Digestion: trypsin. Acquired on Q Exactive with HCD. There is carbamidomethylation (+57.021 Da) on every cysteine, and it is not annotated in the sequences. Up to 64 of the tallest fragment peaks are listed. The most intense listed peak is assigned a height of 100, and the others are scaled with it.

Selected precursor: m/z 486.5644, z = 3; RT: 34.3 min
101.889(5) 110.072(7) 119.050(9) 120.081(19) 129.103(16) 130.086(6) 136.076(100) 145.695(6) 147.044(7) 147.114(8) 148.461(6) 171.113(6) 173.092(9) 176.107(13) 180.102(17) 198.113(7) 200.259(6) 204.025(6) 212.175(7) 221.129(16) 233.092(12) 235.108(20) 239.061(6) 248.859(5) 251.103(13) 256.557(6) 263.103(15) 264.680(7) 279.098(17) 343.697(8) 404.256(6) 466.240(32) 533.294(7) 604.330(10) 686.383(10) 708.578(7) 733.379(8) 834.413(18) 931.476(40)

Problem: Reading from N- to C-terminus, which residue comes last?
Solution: Lysine, written K.

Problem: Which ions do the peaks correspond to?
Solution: 147.114 (y1), 404.256 (y3), 533.294 (y4), 604.330 (y5), 733.379 (y6), 834.413 (y7), 931.476 (y8), 466.240 (y8++), 279.098 (b2), 129.103 (y1-H2O), 130.086 (y1-NH3), 251.103 (a2), 235.108 (internal DF-CO), 263.103 (internal DF), 120.081 (imm(F)), 136.076 (imm(Y))

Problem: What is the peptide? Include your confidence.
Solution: YDFTPTEAEKEK
Estimated confidence: 99%

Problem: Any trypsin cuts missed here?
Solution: 1, namely after K10.